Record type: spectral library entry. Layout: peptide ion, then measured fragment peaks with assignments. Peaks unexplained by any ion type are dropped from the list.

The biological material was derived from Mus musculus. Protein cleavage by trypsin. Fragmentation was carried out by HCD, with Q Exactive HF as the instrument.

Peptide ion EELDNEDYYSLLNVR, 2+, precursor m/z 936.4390
[1500.686,23%] y12, [1385.677,21%] y11, [1271.626,24%] y10, [1142.584,68%] y9, [1027.557,74%] y8,
[864.495,100%] y7, [701.430,91%] y6, [501.315,57%] y4, [469.192,16%] b4-H2O, [428.249,14%] internal SLLN,
[388.231,65%] y3, [359.120,21%] internal DNE, [354.167,22%] b3-H2O, [343.160,20%] internal LDN, [274.188,25%] y2,
[259.092,82%] b2, [241.082,39%] b2-H2O, [231.097,49%] a2, [175.119,63%] y1, [136.076,58%] imm(Y)
Conf.: 99%

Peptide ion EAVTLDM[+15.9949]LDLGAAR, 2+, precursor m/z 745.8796
[1191.600,23%] y11, [1127.605,46%] y11-CH4SO, [1090.559,20%] y10, [1026.555,32%] y10-CH4SO, [977.473,56%] y9,
[913.473,74%] y9-CH4SO, [862.441,21%] y8, [798.449,29%] y8-CH4SO, [715.410,34%] y7, [602.326,47%] y6,
[487.298,77%] y5, [383.192,42%] b4-H2O, [374.213,37%] y4, [330.165,15%] internal TLD, [300.155,21%] b3,
[282.145,18%] b3-H2O, [246.157,17%] y2, [201.087,100%] b2, [183.076,48%] b2-H2O, [175.119,34%] y1,
[173.092,45%] a2
Conf.: 99%

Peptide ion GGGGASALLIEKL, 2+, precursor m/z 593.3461
[1015.610,13%] y10 isotope, [1014.607,13%] y10, [886.557,43%] y8, [799.532,17%] y7, [728.494,20%] y6,
[666.357,20%] b9-H2O, [615.406,33%] y5, [553.272,26%] b8-H2O, [502.322,40%] y4, [440.187,12%] b7-H2O,
[389.240,56%] y3, [385.245,46%] internal SALL, [371.229,48%] y3-H2O, [369.152,22%] b6-H2O, [356.217,13%] internal LIE,
[300.130,35%] b5, [298.212,21%] internal ALL, [272.161,40%] internal SAL, [272.135,50%] a5, [260.197,100%] y2,
[254.151,14%] internal SAL-H2O, [229.093,45%] b4, [201.099,26%] a4, [172.071,21%] b3
Conf.: 99%

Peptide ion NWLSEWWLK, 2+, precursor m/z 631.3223
[961.513,26%] y7, [848.429,32%] y6, [761.398,5%] y5, [589.241,9%] internal SEWW, [516.244,7%] internal WLSE,
[446.276,21%] y3, [414.213,13%] b3, [403.161,24%] internal SEW, [373.164,11%] internal WW, [345.170,5%] internal WW-CO,
[330.166,6%] internal LSE, [316.129,5%] internal EW, [312.154,6%] internal LSE-H2O, [301.129,30%] b2, [300.169,5%] internal WL,
[284.102,19%] b2-NH3, [283.119,10%] b2-H2O, [273.134,100%] a2, [272.178,11%] internal WL-CO, [260.197,16%] y2,
[159.092,81%] imm(W), [147.113,21%] y1, [130.086,14%] y1-NH3, [129.102,12%] y1-H2O
Conf.: 99%

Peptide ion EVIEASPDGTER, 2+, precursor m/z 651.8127
[1074.503,29%] y10, [961.420,52%] y9, [832.380,87%] y8, [761.340,51%] y7, [674.315,56%] y6,
[462.232,62%] y4, [337.660,20%] y6++, [324.191,20%] b3-H2O, [229.118,71%] b2, [211.108,18%] b2-H2O,
[201.124,100%] a2, [175.119,78%] y1, [158.092,13%] y1-NH3
Conf.: 99%

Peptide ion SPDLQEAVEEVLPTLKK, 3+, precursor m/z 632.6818
[1098.496,12%] b10, [1056.629,16%] y9, [927.586,15%] y8, [840.412,14%] b8, [798.546,20%] y7,
[741.340,20%] b7, [699.477,39%] y6, [670.303,24%] b6, [586.393,100%] y5, [568.386,13%] y5-H2O,
[413.203,14%] b4, [300.120,25%] b3, [275.208,17%] y2, [185.092,18%] b2, [157.097,23%] a2,
[147.113,22%] y1, [130.087,14%] y1-NH3, [129.102,100%] y1-H2O
Conf.: 99%